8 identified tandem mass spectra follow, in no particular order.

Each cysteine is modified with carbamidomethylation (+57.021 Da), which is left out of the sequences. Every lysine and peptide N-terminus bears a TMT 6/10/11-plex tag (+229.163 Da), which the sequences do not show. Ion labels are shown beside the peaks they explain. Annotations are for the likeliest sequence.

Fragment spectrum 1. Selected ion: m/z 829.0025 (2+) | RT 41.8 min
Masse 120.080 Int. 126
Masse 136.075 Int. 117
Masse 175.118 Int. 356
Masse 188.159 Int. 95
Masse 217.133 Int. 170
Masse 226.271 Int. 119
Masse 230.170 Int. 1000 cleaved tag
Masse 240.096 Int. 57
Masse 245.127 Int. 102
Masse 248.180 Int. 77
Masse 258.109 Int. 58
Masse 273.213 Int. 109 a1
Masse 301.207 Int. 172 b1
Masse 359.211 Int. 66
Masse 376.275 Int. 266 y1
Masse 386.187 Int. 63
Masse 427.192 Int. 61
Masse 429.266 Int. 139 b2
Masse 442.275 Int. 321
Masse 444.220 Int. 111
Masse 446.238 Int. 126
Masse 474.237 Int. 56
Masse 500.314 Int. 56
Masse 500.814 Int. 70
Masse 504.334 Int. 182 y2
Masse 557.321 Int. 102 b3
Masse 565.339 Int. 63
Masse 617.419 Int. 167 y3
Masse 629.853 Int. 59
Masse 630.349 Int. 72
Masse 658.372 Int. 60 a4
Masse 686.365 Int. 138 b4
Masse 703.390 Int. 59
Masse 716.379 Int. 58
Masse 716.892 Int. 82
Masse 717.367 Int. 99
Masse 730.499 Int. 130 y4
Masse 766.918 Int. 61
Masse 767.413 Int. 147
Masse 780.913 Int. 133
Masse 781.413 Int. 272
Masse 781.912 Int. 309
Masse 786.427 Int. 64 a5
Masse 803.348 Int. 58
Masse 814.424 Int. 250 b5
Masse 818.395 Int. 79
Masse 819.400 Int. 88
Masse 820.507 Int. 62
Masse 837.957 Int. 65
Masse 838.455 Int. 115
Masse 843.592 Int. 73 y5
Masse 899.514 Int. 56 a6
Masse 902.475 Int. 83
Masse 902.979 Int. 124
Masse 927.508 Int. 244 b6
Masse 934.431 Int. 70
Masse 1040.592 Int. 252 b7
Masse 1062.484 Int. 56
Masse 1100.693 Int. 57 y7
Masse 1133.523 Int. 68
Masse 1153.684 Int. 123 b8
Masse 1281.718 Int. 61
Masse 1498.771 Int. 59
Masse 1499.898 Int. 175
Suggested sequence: AQQEQLLLQK
Probability: 99%
Elemental formula: C68[13C]8H131N17[15N]2O21
Observed mass: 1655.990 Da

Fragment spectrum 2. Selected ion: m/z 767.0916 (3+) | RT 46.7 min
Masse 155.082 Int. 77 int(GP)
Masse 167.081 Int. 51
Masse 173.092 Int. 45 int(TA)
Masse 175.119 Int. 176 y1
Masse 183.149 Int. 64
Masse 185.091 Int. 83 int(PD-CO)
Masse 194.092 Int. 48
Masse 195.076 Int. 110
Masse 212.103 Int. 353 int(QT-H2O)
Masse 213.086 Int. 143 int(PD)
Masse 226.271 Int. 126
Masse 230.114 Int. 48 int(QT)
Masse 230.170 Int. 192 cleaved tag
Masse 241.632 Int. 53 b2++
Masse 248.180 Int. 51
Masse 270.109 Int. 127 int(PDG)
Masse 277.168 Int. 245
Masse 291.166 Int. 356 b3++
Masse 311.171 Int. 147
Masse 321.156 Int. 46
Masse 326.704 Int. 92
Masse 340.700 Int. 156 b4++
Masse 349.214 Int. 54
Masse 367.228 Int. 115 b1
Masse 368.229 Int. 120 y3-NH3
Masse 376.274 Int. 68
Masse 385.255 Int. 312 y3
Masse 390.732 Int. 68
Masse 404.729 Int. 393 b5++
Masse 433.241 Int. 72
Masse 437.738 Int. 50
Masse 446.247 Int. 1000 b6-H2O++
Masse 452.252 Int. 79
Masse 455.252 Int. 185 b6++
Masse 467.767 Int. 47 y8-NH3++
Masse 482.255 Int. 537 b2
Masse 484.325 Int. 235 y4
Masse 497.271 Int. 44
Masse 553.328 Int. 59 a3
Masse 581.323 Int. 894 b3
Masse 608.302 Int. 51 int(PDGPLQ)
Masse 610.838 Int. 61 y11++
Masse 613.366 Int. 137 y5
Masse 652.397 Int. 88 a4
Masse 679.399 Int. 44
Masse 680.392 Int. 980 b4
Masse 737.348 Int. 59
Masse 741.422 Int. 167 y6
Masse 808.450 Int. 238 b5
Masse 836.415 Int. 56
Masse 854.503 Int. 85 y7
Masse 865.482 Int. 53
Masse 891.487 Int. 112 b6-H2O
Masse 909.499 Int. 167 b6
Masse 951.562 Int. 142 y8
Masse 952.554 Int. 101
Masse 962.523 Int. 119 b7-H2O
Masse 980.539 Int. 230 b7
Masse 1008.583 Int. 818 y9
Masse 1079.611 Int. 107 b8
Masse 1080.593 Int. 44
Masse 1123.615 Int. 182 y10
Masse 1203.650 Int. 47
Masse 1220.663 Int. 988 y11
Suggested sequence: HDVVQTAVPDGPLQEVPLR
Probability: 99%
Elemental formula: C99[13C]4H168N27[15N]O31
Observed mass: 2298.253 Da

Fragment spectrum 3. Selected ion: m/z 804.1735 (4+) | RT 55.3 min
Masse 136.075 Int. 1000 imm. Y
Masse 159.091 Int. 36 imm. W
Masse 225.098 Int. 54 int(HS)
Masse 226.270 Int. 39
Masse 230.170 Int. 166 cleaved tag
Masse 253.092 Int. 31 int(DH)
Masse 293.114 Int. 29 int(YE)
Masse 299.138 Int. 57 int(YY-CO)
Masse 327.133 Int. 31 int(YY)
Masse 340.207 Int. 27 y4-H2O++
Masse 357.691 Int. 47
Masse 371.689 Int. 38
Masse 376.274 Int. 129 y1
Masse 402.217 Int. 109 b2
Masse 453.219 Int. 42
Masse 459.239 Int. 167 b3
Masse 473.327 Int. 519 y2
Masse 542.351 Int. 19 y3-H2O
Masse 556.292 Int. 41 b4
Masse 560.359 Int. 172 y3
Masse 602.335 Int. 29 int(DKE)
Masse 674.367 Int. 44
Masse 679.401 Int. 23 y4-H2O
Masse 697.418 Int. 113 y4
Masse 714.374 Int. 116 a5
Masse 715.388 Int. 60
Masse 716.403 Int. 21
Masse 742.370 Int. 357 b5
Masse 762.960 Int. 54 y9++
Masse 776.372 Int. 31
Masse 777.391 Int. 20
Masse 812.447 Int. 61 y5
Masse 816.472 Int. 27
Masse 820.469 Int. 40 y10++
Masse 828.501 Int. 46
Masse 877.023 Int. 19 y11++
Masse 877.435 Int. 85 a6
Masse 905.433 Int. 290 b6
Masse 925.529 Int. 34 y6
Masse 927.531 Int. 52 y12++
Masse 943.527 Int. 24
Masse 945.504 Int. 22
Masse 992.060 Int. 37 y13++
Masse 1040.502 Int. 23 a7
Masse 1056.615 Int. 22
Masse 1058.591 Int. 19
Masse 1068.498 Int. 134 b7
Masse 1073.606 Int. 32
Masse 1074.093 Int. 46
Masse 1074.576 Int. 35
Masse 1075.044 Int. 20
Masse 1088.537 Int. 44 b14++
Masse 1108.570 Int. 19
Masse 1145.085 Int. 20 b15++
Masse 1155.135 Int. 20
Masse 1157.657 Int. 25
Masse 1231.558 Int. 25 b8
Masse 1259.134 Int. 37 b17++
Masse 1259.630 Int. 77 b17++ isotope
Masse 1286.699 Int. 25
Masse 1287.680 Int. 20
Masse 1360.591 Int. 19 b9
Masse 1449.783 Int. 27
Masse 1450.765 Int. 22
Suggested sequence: GDGPWYYYETIDKELIDHSPK
Probability: 99%
Elemental formula: C141[13C]12H224N29[15N]3O43
Observed mass: 3212.665 Da

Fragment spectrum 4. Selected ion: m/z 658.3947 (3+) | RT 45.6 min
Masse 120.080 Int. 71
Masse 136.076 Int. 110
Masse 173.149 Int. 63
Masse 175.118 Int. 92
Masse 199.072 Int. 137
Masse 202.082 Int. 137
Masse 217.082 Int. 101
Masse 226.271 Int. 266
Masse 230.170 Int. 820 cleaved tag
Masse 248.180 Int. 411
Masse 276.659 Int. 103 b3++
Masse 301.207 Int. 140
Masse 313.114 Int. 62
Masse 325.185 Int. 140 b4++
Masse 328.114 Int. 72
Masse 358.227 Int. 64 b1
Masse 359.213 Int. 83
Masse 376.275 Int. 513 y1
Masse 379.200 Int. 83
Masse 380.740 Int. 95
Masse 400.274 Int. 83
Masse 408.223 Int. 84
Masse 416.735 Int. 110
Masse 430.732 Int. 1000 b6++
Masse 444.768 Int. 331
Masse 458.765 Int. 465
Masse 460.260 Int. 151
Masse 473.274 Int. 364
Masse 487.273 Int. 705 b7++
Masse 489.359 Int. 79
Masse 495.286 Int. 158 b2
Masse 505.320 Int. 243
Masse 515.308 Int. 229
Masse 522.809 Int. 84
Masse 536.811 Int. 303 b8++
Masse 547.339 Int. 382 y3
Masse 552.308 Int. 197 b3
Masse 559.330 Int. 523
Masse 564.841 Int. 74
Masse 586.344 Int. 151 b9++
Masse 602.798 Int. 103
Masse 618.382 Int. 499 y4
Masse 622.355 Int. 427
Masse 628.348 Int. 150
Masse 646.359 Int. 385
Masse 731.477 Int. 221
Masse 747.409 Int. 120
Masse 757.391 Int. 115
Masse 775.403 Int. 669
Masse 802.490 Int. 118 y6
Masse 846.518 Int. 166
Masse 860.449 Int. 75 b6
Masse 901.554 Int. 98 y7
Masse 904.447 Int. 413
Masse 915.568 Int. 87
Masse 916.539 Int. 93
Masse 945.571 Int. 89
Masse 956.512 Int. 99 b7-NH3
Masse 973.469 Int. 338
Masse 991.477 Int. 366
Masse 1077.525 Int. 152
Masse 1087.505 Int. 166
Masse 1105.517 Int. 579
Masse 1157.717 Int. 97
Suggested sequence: QHGPPNIVVAIAGNK
Probability: 99%
Elemental formula: C83[13C]8H151N23[15N]2O23
Observed mass: 1972.162 Da

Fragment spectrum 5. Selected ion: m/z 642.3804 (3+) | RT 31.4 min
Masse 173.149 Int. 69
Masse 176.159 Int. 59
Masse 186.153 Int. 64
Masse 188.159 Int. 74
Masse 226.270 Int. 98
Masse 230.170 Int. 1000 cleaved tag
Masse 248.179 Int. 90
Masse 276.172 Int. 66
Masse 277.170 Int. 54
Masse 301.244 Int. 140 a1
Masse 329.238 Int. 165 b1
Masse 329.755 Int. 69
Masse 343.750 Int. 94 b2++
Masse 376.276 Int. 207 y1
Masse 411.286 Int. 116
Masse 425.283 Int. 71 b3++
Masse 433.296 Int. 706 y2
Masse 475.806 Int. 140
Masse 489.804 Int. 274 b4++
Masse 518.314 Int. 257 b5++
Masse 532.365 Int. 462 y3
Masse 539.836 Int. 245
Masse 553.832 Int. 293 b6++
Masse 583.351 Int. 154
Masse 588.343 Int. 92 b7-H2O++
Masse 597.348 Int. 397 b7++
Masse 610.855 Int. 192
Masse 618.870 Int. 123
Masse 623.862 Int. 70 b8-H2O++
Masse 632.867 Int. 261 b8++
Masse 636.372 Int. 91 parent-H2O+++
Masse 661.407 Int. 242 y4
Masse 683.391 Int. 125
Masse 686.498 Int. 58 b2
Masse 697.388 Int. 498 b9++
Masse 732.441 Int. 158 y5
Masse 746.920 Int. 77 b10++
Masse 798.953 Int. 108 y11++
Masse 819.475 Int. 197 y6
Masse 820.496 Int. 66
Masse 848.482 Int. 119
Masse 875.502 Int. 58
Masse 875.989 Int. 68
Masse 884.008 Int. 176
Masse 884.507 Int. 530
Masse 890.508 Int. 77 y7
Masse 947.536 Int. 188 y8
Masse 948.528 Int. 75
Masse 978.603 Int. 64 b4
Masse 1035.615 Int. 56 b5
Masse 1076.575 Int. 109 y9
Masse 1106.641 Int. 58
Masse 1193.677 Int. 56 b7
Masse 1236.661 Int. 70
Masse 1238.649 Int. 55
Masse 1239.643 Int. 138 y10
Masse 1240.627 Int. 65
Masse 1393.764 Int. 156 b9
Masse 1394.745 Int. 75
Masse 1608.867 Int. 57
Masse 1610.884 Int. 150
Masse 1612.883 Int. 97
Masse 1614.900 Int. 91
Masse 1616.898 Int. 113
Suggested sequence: VKYEGASAEVGK
Probability: 99%
Elemental formula: C78[13C]12H148N17[15N]3O25
Observed mass: 1924.119 Da

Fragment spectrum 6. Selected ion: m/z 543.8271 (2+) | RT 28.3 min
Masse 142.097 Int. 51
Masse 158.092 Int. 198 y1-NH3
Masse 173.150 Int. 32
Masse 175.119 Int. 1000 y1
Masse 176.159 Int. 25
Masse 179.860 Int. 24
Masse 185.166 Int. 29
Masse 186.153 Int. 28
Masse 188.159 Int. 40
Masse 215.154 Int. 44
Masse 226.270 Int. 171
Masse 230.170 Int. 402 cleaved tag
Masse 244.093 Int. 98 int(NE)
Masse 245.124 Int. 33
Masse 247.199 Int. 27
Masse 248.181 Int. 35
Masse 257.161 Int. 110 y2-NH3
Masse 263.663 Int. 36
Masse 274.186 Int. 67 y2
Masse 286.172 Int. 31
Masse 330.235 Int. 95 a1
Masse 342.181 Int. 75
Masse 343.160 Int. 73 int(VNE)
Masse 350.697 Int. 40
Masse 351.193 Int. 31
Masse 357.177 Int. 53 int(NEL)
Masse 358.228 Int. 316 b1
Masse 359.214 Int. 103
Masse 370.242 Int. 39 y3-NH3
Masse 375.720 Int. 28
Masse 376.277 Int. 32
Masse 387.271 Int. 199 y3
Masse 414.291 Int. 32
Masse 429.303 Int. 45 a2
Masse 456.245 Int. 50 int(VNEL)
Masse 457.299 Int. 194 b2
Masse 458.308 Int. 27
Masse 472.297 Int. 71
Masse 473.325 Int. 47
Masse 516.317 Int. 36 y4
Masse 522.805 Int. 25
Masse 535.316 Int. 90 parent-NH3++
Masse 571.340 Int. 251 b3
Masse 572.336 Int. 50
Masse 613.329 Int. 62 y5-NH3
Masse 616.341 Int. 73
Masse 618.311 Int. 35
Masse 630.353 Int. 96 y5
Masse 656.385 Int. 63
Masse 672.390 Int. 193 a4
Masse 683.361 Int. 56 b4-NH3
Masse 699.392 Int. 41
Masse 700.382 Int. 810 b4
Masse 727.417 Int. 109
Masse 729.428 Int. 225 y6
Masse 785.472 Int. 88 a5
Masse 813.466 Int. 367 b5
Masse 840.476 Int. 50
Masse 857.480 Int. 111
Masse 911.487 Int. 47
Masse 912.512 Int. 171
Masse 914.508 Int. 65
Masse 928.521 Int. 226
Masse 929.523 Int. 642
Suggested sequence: QVNELVR
Probability: 99%
Elemental formula: C44[13C]4H84N13[15N]O14
Observed mass: 1085.640 Da

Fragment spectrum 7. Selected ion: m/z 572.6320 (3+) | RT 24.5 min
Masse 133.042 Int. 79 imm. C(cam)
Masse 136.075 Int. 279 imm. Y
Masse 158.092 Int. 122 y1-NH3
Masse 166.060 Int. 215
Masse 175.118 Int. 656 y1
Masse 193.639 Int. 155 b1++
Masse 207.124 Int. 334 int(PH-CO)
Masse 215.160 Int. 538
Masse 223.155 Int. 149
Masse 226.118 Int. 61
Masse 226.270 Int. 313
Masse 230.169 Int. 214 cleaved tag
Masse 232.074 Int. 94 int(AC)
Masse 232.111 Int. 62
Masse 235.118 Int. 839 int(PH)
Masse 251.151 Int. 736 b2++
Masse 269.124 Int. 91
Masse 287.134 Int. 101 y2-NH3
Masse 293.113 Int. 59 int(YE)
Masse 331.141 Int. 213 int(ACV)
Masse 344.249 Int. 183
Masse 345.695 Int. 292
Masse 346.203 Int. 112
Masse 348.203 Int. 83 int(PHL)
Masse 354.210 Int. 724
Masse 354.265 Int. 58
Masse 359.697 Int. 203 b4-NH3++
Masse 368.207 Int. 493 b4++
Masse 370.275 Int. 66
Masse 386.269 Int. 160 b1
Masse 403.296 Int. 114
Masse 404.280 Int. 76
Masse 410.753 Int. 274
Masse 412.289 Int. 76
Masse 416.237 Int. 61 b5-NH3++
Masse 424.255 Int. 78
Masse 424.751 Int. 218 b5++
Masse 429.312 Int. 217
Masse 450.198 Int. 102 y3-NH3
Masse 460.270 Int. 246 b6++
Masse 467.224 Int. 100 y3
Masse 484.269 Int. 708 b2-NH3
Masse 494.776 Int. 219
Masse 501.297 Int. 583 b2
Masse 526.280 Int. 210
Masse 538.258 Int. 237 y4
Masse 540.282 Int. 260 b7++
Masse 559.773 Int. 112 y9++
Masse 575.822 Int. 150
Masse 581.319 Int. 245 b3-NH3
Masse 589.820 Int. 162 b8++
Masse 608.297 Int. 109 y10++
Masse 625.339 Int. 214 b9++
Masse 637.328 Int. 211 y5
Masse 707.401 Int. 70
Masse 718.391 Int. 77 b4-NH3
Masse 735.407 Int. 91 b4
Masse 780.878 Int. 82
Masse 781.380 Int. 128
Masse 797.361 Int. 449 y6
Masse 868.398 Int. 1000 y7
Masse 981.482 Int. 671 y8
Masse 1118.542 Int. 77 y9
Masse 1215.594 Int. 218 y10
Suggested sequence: RDPHLACVAYER
Probability: 99%
Elemental formula: C71[13C]4H119N22[15N]O21S
Observed mass: 1714.874 Da

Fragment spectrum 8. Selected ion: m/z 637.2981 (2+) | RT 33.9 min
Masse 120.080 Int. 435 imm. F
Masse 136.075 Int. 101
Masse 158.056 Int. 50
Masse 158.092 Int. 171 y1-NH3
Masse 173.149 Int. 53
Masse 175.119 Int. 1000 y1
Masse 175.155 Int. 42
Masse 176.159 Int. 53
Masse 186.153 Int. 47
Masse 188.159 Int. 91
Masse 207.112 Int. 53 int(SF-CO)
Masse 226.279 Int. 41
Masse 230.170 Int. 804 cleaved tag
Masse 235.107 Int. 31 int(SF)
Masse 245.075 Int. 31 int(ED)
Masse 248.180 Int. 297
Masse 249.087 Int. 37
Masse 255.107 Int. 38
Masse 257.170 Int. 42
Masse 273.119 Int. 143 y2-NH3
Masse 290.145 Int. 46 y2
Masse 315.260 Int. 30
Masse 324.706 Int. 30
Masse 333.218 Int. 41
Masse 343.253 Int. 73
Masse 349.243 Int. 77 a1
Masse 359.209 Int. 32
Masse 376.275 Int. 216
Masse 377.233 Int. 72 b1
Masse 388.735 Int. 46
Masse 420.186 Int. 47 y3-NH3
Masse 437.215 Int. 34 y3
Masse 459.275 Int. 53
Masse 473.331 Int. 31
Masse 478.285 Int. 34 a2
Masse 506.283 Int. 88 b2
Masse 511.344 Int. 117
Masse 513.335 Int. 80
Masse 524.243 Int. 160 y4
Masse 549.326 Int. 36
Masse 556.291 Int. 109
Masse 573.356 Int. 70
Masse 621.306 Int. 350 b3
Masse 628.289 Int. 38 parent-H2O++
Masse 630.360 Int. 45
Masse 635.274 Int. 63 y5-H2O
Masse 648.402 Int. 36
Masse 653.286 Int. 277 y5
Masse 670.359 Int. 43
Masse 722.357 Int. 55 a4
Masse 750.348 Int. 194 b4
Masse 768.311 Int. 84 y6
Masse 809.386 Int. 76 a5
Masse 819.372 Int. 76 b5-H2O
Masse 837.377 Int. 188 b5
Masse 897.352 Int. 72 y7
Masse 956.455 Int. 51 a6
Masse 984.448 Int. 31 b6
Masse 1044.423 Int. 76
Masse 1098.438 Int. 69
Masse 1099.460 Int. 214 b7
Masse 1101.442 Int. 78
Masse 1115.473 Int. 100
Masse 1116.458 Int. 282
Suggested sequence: FEDESFDR
Probability: 99%
Elemental formula: C53[13C]4H81N12[15N]O20
Observed mass: 1272.582 Da

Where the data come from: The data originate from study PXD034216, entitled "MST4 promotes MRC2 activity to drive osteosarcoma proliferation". This sample is of Homo sapiens origin. Sample conditions: strain: SaOS-2; material: osteosarcoma cells; tmt mix: MST4 overexpression and empty vector control, three replicates each. enzyme=trypsin. Mass spectrometer: Orbitrap Fusion. Fragmentation method: HCD.